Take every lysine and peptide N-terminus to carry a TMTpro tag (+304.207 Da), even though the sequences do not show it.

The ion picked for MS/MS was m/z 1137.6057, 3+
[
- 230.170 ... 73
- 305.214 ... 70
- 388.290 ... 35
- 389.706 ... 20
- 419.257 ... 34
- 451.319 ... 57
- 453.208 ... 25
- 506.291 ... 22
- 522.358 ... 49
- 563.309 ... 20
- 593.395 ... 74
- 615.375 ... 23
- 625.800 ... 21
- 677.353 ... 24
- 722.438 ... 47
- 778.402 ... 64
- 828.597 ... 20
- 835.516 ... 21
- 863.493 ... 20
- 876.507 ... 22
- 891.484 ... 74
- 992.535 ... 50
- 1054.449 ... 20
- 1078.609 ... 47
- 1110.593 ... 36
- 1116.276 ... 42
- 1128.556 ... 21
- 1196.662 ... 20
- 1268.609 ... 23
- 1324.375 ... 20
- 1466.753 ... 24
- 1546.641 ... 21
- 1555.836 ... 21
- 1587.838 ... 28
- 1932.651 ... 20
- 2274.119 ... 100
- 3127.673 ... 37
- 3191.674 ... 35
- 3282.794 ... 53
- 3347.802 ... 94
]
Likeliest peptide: NSGNTLTM[+15.9949]EVVEASM[+15.9949]KNELEAAK, probability 99%
PTMs: oxidation on M8 and oxidation on M15
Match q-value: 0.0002
Fragment assignments: [(305.214, "cleaved tag"), (419.257, "b1"), (451.319, "y1"), (506.291, "b2"), (522.358, "y2"), (563.309, "b3"), (593.395, "y3"), (677.353, "b4"), (722.438, "y4"), (778.402, "b5"), (835.516, "y5"), (863.493, "a6"), (891.484, "b6"), (992.535, "b7"), (1078.609, "y7"), (1116.276, "p-CH4SO 3+"), (1268.609, "b9"), (1466.753, "b11")]

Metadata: Sampled organism(s): Mus musculus. Conditions of this sample: strain: C57BL/6J; genotype: wild type; mixed in run: ages 6, 15, 24 and 30 months. Cleaved with trypsin. Acquisition instrument: Orbitrap Fusion Lumos.